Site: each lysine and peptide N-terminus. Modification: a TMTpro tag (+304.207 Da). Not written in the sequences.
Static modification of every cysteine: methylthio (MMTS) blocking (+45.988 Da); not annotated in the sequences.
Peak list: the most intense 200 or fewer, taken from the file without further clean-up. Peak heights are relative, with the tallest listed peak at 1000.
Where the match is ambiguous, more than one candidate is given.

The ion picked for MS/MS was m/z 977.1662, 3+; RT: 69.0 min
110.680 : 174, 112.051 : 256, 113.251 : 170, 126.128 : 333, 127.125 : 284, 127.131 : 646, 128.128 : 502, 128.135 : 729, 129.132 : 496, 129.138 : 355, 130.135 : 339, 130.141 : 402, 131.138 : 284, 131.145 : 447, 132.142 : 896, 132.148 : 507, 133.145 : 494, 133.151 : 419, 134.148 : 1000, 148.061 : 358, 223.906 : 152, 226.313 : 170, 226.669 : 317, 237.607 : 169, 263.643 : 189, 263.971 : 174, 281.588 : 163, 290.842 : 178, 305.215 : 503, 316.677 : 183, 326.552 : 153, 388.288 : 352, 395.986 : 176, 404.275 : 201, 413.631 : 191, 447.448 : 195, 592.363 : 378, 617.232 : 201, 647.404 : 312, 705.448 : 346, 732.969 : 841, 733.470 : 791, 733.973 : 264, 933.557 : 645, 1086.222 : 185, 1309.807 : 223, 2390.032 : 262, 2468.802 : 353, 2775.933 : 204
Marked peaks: 134.15 [tag reporter] | 132.14 [tag reporter] | 732.97 [b8²⁺] | 733.47 [b8²⁺+i] | 128.14 [tag reporter] | 127.13 [tag reporter] | 933.56 [b6] | 132.15 [tag reporter] | 305.22 [whole tag] | 128.13 [tag reporter] | 129.13 [tag reporter] | 133.15 [tag reporter] | 131.15 [tag reporter] | 133.15 [tag reporter] | 130.14 [tag reporter] | 592.36 [b3] | 148.06 [y1] | 129.14 [tag reporter] | 705.45 [b4] | 130.14 [tag reporter] | 126.13 [tag reporter] | 647.40 [internal-DVK] | 127.13 [tag reporter] | 131.14 [tag reporter] | 733.97 [b8²⁺+2i]
Best candidate: SSILLDVKPWDDETDM(ox)AQLE
Reliability: high
Alternative assignments: none close
Modifications: oxidation on M16
Formula: C116[13C]14H207N25[15N]4O44S
Monoisotopic mass: 2928.4924 Da
Error: -5.3 ppm
Backbone bonds with an ion: 5 of 19
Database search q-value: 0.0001
Protein match: Elongation factor 1-delta (EEF1D, P29692)
Protein positions: 196-215
Measured neutral mass: 2928.477 Da

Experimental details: This one is from Homo sapiens. Sample conditions: strain: LNCaP; material: nuclear lysate. Enzymatic digestion was performed using trypsin. Measured on Orbitrap Exploris 480 (HCD).